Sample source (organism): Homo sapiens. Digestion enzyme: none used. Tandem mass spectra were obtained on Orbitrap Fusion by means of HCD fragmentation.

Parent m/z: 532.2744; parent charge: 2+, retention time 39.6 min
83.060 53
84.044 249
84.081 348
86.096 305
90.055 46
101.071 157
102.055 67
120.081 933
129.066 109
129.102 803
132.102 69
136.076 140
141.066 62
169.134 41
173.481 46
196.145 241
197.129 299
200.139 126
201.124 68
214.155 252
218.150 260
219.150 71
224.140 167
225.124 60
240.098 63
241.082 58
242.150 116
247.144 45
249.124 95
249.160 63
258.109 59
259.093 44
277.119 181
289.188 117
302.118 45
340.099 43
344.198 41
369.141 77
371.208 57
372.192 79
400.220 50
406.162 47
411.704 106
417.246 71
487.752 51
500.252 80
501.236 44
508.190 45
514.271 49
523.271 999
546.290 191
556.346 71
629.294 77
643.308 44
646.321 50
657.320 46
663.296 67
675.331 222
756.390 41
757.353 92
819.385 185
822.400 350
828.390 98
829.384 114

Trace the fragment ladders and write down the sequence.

Precursor m/z = 532.2744, charge = 2+, neutral mass = 1062.534 Da.

y series (read from the C-terminus; start 19.018, water plus a proton):
y1 90.055: +71.037 = A
y2 218.150: +128.095 = K
y3 289.188: +71.038 = A
y4 417.246: +128.058 = Q
y5 546.290: +129.044 = E
y6 675.331: +129.041 = E
y7 822.400: +147.069 = F
The whole peptide (MH+) lies 241.14 above the last y ion, matching a gap that could be L/I + Q

Result: (241.14 Da)FEEQAKA, incomplete where a mass is shown.

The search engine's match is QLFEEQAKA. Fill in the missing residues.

241.14 Da is QL, whose residues add up to 241.143.
Total: 1062.535 Da calculated, 1062.534 Da from the precursor.

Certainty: confident, 99%
Peaks accounted for:
* 90.055 = y(1) +A
* 218.150 = y(2) +K
* 289.188 = y(3) +A
* 417.246 = y(4) +Q
* 546.290 = y(5) +E
* 675.331 = y(6) +E
* 822.400 = y(7) +F
* 411.704 = y(7)++
* 242.150 = b(2) +QL
* 487.752 = b(8)++
* 200.139 = y(2)-H2O
* 201.124 = y(2)-NH3
* 400.220 = y(4)-NH3
* 657.320 = y(6)-H2O
* 224.140 = b(2)-H2O
* 225.124 = b(2)-NH3
* 371.208 = b(3)-H2O
* 372.192 = b(3)-NH3
* 500.252 = b(4)-H2O
* 501.236 = b(4)-NH3
* 629.294 = b(5)-H2O
* 757.353 = b(6)-H2O
* 828.390 = b(7)-H2O
* 101.071 = a(1)
* 214.155 = a(2)
* 523.271 = precursor-H2O++
* 240.098 = EQ-H2O internal
* 241.082 = EE-H2O internal
* 249.124 = FE-CO internal
* 258.109 = EQ internal
* 259.093 = EE internal
* 277.119 = FE internal
* 406.162 = FEE internal
* 84.044 = immonium E-H2O
* 84.081 = immonium K-NH3
* 86.096 = immonium L/I
* 102.055 = immonium E
* 120.081 = immonium F